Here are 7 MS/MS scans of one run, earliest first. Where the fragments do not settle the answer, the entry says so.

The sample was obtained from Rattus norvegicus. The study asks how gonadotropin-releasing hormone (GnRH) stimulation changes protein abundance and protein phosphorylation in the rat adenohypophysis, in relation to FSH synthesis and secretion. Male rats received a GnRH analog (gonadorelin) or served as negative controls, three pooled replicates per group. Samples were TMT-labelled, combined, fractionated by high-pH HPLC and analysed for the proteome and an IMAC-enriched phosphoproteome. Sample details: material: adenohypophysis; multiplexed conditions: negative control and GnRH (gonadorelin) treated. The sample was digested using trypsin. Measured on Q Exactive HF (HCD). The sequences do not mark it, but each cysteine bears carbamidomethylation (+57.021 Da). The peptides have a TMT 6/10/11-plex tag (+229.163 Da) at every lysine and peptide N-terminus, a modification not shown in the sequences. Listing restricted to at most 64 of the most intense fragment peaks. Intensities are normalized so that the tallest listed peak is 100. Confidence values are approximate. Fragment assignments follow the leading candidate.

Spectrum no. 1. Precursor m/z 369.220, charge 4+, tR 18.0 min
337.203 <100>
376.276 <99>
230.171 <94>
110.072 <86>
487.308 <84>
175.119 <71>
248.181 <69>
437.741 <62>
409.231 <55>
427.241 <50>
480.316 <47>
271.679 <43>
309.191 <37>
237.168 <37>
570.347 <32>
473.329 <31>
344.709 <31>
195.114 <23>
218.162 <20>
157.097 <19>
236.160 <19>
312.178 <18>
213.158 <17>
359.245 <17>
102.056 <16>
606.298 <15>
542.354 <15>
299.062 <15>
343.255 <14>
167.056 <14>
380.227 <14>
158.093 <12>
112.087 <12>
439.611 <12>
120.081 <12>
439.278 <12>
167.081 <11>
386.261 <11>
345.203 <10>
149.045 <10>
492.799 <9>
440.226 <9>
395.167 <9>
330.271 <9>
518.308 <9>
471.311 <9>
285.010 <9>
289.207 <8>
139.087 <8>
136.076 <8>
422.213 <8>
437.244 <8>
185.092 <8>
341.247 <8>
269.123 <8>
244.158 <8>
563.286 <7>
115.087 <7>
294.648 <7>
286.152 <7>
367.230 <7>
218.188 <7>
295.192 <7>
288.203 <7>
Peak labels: none
Suggested sequence: unassigned

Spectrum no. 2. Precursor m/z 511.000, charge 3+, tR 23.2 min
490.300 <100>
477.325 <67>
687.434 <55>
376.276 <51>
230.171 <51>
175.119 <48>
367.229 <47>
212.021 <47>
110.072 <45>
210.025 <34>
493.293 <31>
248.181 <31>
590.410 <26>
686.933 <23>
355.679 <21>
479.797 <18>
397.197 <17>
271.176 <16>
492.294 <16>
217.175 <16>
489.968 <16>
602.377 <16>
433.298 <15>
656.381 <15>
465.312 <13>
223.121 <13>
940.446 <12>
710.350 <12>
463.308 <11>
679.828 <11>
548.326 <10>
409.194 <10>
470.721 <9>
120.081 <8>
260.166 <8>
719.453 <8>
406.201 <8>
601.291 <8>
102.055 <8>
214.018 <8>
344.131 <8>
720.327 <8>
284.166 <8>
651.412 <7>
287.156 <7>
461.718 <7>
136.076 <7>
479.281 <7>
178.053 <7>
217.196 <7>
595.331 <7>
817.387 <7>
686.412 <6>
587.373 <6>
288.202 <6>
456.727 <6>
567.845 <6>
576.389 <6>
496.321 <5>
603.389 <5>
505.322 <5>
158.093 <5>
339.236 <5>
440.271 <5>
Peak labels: {"376.276": "y1 +K", "505.322": "y2 +E", "602.377": "y3 +P", "587.373": "y6^2 +TLK", "465.312": "b5^2", "102.055": "immonium E", "230.171": "intact tag"}
Suggested sequence: GATLKPEK
Estimated confidence: toss-up
Not ruled out: LQKTPEK (long shot)
Probably mixed in: HPMDTEITK [z=3] - y2 477.325, y3 590.410, b4 710.350, y4 719.453, b6 940.446

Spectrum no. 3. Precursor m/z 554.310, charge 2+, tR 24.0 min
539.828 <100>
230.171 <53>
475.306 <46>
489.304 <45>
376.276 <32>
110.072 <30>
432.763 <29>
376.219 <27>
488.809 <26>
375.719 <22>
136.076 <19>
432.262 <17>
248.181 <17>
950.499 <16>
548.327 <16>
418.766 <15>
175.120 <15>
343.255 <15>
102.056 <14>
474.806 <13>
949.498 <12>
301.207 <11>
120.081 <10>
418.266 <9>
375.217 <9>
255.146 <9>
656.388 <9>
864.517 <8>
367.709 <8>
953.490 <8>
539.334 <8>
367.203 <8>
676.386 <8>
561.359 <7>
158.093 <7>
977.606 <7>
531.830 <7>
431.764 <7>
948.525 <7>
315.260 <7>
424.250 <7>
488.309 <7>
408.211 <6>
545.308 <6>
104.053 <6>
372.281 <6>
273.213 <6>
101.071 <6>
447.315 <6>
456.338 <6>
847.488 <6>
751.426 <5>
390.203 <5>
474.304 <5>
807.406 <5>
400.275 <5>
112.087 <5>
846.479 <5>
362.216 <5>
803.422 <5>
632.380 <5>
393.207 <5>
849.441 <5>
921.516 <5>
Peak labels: {"175.120": "y1 +R", "807.406": "y7", "301.207": "b1 +A", "561.359": "b3 +FL", "846.479": "b6 +NNG", "158.093": "y1-NH3", "273.213": "a1", "545.308": "p-H2O^2", "112.087": "immonium R-NH3", "120.081": "immonium F", "230.171": "intact tag"}
Suggested sequence: AFLNNGSR
Estimated confidence: toss-up

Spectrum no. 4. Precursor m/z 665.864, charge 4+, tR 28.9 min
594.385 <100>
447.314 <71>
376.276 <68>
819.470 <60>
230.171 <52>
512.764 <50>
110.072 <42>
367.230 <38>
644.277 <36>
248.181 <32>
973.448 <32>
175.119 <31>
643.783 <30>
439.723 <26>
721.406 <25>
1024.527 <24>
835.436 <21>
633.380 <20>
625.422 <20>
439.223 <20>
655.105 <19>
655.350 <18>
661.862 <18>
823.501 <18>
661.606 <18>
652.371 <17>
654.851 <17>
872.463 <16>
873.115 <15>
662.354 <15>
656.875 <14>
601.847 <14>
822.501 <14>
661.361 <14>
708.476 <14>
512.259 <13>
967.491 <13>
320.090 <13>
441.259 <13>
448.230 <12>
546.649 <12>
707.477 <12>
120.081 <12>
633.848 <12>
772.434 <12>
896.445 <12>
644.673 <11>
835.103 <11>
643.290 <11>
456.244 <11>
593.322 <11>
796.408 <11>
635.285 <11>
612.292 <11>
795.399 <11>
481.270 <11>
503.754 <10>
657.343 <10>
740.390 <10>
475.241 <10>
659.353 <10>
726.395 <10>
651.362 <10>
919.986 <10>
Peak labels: none
Suggested sequence: unidentified

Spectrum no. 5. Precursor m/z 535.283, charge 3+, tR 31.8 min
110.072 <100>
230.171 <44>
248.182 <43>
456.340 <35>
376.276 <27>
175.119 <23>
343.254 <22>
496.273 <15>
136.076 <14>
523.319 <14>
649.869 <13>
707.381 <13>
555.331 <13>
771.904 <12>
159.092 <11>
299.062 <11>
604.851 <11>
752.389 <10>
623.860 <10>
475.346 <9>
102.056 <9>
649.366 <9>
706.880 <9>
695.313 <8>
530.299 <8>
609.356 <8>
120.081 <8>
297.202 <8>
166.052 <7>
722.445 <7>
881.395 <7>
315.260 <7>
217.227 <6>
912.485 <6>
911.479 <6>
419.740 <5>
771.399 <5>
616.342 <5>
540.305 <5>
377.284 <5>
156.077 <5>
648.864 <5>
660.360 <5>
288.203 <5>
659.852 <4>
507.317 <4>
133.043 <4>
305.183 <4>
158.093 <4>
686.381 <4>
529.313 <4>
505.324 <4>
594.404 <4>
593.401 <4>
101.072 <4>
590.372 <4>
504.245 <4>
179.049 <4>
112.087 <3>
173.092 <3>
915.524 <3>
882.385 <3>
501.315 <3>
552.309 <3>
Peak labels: none
Suggested sequence: unassigned

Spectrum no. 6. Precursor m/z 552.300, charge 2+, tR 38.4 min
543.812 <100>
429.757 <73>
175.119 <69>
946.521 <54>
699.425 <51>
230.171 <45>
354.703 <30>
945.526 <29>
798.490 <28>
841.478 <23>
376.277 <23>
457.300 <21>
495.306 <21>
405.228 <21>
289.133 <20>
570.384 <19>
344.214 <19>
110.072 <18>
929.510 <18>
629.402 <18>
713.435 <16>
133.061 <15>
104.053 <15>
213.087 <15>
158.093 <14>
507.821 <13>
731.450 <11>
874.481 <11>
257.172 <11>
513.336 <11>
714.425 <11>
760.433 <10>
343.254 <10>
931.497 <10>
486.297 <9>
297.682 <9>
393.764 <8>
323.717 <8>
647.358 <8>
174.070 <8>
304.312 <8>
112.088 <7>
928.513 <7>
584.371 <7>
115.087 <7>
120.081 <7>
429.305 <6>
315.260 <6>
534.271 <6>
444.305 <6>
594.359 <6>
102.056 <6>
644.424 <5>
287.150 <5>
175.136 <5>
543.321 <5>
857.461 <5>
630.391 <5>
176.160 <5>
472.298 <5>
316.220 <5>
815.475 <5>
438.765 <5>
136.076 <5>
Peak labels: none
Suggested sequence: no reliable match

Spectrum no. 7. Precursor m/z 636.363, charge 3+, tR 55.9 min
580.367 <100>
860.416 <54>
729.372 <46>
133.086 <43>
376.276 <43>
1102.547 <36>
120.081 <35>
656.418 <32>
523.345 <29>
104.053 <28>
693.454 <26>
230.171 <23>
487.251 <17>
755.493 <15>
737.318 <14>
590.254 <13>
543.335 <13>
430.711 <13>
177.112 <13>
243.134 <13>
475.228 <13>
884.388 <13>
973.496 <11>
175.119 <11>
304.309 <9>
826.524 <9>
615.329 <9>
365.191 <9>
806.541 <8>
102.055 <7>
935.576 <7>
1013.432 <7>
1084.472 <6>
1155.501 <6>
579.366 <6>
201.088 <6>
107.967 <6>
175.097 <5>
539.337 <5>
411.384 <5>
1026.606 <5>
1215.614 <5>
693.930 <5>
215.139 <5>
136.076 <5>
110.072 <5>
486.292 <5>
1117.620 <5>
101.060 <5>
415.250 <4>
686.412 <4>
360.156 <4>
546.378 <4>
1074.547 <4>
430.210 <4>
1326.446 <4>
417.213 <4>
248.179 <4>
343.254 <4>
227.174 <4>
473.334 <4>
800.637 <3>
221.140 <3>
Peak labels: none
Suggested sequence: no confident match
A peptide near this m/z would explain some peaks: IAELVAAEFFDQGDR [z=3] - y1 175.119, y4 475.228, b3 543.335, y5 590.254, b4 656.418, y6 737.318, b6 826.524, y7 884.388, y8 1013.432, b8 1026.606, y9 1084.472, y10 1155.501